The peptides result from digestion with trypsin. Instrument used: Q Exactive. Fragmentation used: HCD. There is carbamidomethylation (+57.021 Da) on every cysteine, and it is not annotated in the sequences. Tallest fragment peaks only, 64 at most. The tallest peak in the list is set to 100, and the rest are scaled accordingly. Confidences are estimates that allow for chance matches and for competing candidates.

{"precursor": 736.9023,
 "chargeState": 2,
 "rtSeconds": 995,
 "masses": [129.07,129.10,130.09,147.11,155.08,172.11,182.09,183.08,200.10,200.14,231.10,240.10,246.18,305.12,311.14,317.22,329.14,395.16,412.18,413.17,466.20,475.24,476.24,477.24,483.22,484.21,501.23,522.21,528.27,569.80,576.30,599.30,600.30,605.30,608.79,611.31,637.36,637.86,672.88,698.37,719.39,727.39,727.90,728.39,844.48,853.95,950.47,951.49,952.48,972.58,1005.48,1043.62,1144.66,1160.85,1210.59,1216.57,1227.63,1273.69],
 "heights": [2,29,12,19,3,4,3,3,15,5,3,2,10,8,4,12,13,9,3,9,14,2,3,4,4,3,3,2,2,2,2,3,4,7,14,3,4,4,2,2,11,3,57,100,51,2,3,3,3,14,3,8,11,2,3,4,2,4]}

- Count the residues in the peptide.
  14 residues.

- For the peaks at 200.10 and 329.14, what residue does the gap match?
  The observed gap, 129.04, agrees with the residue mass of glutamate (E), 129.04.

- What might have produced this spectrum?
  QAETAKPLSTEAVK
Match confidence: 0.99

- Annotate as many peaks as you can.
  y1 147.11, y2 246.18, y3 317.22, y8 844.48, y9 972.58, y10 1043.62, y11 1144.66, y12 1273.69, y12++ 637.36, y13++ 672.88, b2 200.10, b3 329.14, b5 501.23, b12 1227.63, y1-H2O 129.10, y1-NH3 130.09, b2-H2O 182.09, b2-NH3 183.08, b3-H2O 311.14, b4-H2O 412.18, b4-NH3 413.17, b5-H2O 483.22, b5-NH3 484.21, b6-H2O 611.31, b11-H2O++ 569.80, b12-NH3 1210.59, b12-H2O++ 605.30, a2 172.11, precursor-H2O++ 727.90, precursor-NH3++ 728.39, int(AK) 200.14, int(ET) 231.10, int(PLSTEA) 599.30, y12++ iso1 637.86

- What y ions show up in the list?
  y1, y2, y3, y8, y9, y10, y11, y12 and y13.

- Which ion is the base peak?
  m/z 728.39 is identified as precursor-NH3++, representing the whole peptide after loss of ammonia.

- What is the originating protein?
  Glycogenin (PSYICH_LOCUS4187, A0A9P0CGW5), residues 823 to 836.

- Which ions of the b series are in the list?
  b2, b3, b5 and b12.